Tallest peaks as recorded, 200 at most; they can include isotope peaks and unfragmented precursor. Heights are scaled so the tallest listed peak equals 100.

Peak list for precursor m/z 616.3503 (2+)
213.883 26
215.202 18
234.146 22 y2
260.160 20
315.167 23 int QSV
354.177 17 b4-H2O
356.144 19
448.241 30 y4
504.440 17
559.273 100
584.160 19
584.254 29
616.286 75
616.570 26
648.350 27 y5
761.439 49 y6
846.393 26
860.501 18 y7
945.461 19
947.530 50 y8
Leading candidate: VGQSVLK(lac)DVSK 0.90
Elemental formula: C53H94N14O19; Error: +3.3 ppm; Explained intensity: 38%; Measured neutral mass: 1230.686 Da

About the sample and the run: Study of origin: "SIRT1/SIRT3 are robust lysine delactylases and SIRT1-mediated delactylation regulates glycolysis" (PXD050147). Origin (species): Homo sapiens. Sample details: strain: HepG2; material: cells; health: hepatoblastoma; genotype: SIRT1 knockout; extract: lysine lactylation peptide enrichment (pan anti-Kla). Enzymatic digestion was performed using trypsin. MS2 spectra: HCD, acquired on Q Exactive HF.